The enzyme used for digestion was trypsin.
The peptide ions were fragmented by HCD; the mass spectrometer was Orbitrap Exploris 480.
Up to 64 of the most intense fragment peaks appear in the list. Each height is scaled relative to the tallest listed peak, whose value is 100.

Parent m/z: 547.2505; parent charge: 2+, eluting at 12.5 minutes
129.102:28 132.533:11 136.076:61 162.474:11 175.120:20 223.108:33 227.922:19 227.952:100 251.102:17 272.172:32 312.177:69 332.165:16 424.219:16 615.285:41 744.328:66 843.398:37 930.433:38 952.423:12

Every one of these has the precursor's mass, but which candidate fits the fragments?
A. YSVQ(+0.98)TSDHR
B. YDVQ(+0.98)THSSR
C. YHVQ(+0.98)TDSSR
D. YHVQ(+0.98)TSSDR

The answer is YSVQ(+0.98)TSDHR, option A.

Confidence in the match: secure
Fragment annotation: {"175.120": "y(1)", "312.177": "y(2)", "615.285": "y(5)", "744.328": "y(6)", "843.398": "y(7)", "930.433": "y(8)", "251.102": "b(2)", "332.165": "b(3)-H2O", "223.108": "a(2)", "136.076": "Y immonium"}